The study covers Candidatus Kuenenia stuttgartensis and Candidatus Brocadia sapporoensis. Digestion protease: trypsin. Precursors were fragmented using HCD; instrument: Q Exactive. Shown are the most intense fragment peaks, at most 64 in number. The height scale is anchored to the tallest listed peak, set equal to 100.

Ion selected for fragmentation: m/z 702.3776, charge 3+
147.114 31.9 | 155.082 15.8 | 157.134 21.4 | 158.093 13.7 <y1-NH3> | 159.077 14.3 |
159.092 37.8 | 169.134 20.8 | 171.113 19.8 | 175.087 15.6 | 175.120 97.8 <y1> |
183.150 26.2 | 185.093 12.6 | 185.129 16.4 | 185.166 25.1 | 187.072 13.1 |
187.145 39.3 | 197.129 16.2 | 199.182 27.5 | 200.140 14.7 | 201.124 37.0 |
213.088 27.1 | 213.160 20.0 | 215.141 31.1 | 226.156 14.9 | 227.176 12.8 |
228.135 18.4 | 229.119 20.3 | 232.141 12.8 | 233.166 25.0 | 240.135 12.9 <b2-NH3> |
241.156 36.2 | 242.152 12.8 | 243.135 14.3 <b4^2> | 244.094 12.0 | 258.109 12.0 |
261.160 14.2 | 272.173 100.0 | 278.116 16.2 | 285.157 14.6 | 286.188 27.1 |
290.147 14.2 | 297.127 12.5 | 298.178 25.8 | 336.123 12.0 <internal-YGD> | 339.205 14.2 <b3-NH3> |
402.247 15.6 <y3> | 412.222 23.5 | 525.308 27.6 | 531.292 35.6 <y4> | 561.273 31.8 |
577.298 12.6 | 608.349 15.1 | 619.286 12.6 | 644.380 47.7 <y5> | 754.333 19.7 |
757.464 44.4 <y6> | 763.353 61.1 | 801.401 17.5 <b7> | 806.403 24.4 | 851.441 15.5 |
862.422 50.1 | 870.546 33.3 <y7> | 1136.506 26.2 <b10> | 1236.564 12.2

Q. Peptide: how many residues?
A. It contains 18 residues.

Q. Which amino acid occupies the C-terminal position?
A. R = arginine.

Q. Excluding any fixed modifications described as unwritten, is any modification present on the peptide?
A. No.

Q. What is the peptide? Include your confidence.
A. KQVEAMNYGDVLLLENLR 99%

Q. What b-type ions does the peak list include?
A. b4, b7 and b10.

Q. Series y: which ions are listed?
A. y1, y3, y4, y5, y6 and y7.

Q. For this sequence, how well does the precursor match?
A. The expected m/z is 702.3735, making the error +5.8 ppm.

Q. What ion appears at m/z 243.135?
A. Ion: b4^2. m/z: 243.135. Corresponds to the first 4 residues (KQVE), charge 2+.